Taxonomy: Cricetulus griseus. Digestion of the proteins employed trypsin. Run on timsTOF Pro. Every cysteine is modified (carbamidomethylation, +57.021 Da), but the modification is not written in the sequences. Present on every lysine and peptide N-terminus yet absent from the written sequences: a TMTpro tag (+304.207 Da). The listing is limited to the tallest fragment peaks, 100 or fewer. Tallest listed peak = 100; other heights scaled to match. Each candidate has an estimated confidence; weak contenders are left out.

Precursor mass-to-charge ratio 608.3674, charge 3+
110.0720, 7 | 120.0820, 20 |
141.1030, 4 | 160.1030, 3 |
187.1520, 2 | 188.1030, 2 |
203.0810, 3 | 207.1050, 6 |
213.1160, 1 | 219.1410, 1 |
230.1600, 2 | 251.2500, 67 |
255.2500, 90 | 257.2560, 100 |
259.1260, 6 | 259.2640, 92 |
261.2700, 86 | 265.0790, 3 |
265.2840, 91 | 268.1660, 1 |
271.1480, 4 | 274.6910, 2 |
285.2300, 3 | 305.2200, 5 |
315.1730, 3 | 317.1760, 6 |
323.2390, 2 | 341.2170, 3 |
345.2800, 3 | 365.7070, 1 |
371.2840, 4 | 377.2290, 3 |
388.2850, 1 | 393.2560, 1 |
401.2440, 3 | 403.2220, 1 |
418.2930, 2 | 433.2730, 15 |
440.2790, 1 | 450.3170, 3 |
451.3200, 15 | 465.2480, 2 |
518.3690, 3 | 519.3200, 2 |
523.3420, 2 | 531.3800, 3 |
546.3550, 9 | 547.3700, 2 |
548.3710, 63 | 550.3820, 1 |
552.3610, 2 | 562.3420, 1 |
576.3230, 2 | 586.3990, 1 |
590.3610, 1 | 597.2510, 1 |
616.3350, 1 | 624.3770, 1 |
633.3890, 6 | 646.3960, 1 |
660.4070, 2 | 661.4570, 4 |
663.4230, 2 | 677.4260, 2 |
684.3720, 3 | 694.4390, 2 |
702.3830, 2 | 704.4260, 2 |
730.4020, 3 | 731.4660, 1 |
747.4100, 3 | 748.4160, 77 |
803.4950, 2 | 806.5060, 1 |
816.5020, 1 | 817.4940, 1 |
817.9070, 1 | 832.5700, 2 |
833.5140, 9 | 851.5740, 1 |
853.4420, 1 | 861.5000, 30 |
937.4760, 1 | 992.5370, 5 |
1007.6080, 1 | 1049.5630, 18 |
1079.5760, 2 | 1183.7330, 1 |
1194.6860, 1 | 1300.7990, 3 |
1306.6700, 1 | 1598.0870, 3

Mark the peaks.
451.3200  y1 +K
548.3710  y2 +P
274.6910  y2 2+
661.4570  y3 +I
433.2730  b1 +Q
546.3550  b2 +I
633.3890  b3 +S
748.4160  b4 +D
861.5000  b5 +L
992.5370  b6 +M
1049.5630  b7 +G
730.4020  b4-H2O

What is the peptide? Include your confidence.
QISDLMGLIPK
Match probability: 0.99
Alternative assignments: none